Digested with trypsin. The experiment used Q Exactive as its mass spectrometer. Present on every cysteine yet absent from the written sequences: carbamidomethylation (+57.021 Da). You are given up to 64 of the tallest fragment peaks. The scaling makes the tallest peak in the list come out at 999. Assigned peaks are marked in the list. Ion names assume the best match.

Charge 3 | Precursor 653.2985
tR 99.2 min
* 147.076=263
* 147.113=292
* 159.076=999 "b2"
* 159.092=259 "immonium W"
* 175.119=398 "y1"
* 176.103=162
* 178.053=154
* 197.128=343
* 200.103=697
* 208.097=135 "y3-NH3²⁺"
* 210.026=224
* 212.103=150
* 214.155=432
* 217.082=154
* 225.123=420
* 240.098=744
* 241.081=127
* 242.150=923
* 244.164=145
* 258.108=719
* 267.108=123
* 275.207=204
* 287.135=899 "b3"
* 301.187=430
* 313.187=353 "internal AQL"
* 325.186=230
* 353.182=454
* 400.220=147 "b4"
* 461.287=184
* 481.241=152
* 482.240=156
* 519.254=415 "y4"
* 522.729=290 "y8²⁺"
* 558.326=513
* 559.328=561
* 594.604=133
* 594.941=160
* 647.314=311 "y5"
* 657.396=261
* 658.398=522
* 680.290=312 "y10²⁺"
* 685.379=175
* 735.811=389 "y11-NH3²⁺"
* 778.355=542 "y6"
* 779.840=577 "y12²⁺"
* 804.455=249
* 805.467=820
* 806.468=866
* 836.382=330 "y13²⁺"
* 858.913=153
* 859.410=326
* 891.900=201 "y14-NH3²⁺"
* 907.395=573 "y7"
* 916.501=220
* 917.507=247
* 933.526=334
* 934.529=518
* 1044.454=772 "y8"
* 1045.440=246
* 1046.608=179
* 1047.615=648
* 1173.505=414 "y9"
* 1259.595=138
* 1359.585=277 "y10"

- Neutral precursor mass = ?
  The m/z less the proton mass (1.00728), all multiplied by 3, is 1956.874 Da.

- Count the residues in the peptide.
  16 residues in total.

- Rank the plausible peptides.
  SAQLAQWEHEMQSQER
Estimated probability: 0.99

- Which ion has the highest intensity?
  The peak at m/z 159.076 is the ion b2, which here means the first 2 residues (SA), charge 1+.

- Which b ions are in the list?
  b2, b3 and b4.